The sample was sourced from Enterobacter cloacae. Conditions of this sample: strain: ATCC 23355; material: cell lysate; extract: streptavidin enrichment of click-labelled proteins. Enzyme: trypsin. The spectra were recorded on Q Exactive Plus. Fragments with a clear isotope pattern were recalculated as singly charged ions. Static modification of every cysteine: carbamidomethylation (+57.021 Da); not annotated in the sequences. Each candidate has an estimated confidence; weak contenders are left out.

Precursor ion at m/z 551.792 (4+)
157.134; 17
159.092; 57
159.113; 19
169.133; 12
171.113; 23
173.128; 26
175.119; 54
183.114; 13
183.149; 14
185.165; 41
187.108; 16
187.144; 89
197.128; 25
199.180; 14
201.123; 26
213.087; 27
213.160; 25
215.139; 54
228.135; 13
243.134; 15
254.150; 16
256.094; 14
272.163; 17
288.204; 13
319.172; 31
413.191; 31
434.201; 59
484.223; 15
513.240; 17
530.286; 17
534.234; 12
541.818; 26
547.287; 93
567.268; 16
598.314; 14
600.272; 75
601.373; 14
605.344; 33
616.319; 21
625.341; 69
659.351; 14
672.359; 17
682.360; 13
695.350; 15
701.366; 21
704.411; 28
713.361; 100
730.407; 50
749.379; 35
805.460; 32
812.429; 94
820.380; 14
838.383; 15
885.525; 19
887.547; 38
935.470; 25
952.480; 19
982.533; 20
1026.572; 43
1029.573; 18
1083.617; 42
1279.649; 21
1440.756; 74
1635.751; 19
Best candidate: FQHPGPSSLGLTGIVLSDNHK - 0.90
Chemical formula: C98H154N28O30
Share of listed intensity explained: 29%
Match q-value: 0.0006
Taxon: Enterobacter cloacae
Fragment assignments:
713.361 → y6
812.429 → y7
547.287 → parent-H2O 4+
600.272 → y5
413.191 → b3
1279.649 → b13
982.533 → y9
952.480 → b19-NH3 2+
513.240 → y4
272.163 → internal GLT
254.150 → internal GLT-H2O
567.268 → b5
838.383 → b8
695.350 → y6-H2O
820.380 → b8-H2O